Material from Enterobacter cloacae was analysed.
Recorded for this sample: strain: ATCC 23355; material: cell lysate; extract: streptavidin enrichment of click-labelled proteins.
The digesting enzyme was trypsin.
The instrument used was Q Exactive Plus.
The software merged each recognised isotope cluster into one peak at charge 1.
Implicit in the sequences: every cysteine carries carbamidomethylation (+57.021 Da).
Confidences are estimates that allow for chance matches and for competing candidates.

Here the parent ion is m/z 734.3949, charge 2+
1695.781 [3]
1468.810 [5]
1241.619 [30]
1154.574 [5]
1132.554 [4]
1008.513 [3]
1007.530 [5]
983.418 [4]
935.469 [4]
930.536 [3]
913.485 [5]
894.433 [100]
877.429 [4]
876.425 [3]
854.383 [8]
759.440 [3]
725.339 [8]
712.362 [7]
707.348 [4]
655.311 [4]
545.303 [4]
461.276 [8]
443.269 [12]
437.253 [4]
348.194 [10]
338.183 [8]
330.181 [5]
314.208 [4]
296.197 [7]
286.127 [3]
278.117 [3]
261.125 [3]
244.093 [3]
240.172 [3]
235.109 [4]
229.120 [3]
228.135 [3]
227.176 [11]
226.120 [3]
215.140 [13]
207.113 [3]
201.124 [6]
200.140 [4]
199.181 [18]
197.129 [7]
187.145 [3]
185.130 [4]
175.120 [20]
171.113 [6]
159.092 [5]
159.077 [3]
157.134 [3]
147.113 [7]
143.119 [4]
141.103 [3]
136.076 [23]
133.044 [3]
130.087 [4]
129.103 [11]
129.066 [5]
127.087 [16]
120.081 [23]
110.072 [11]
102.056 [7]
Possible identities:
- IISFIPYGSVSER, fairly confident
Formula: C68H106N16O20
Calculated monoisotopic mass: 1466.7769 Da
Precursor error: -1.1 ppm
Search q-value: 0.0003
Assignments:
1695.781 [3] <n/a>
1468.810 [5] <n/a>
1241.619 [30] <y11>
1154.574 [5] <n/a>
1132.554 [4] <n/a>
1008.513 [3] <n/a>
1007.530 [5] <n/a>
983.418 [4] <n/a>
935.469 [4] <n/a>
930.536 [3] <n/a>
913.485 [5] <n/a>
894.433 [100] <y8>
877.429 [4] <n/a>
876.425 [3] <y8-H2O>
854.383 [8] <n/a>
759.440 [3] <n/a>
725.339 [8] <n/a>
712.362 [7] <n/a>
707.348 [4] <n/a>
655.311 [4] <n/a>
545.303 [4] <n/a>
461.276 [8] <b4>
443.269 [12] <b4-H2O>
437.253 [4] <n/a>
348.194 [10] <int(ISF)>
338.183 [8] <n/a>
330.181 [5] <int(ISF-H2O)>
314.208 [4] <b3>
296.197 [7] <b3-H2O>
286.127 [3] <n/a>
278.117 [3] <n/a>
261.125 [3] <int(PY)>
244.093 [3] <n/a>
240.172 [3] <n/a>
235.109 [4] <int(SF)>
229.120 [3] <n/a>
228.135 [3] <n/a>
227.176 [11] <b2>
226.120 [3] <n/a>
215.140 [13] <n/a>
207.113 [3] <int(SF-CO)>
201.124 [6] <int(IS)>
200.140 [4] <n/a>
199.181 [18] <a2>
197.129 [7] <n/a>
187.145 [3] <n/a>
185.130 [4] <n/a>
175.120 [20] <y1>
171.113 [6] <n/a>
159.092 [5] <n/a>
159.077 [3] <n/a>
157.134 [3] <n/a>
147.113 [7] <n/a>
143.119 [4] <n/a>
141.103 [3] <n/a>
136.076 [23] <imm Y>
133.044 [3] <n/a>
130.087 [4] <n/a>
129.103 [11] <n/a>
129.066 [5] <n/a>
127.087 [16] <n/a>
120.081 [23] <imm F>
110.072 [11] <n/a>
102.056 [7] <imm E>